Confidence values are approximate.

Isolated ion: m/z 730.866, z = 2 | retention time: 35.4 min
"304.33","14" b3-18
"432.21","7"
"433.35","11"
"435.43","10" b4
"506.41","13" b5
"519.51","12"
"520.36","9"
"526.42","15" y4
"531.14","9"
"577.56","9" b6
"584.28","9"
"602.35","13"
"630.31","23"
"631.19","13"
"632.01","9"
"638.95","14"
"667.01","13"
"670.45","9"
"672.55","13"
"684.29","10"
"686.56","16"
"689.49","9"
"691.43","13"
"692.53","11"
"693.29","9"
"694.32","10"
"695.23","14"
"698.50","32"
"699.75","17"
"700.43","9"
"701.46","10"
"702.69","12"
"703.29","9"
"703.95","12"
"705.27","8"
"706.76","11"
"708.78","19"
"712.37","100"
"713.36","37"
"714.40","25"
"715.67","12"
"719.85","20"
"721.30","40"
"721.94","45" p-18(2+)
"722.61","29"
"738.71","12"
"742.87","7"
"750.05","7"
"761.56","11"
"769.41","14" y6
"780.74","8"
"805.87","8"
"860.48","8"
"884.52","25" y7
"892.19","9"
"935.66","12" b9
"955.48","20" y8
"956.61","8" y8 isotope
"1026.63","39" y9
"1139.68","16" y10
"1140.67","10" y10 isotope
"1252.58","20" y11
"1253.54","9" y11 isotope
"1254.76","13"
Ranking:
* HALLAADQDTSYR	90%
Protein: DmX-like protein 2 (Dmxl2, Q8BPN8)
Protein positions: 1431-1443
Protein's organism: Mus musculus
Neutral mass: 1459.717 Da
Order not fixed by the main ion series: H1-A2, Q8-D9, T10-R13

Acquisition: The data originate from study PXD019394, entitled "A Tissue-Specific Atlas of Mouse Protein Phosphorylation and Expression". The sample analysed here came from Mus musculus. The sample: run type: fraction series; material: brain; extract: whole proteome, in-gel tryptic digest; fraction: 1. Digestion of the proteins employed trypsin. Instrument: LTQ Orbitrap, CID. Fragment m/z values are accurate only to about 0.5.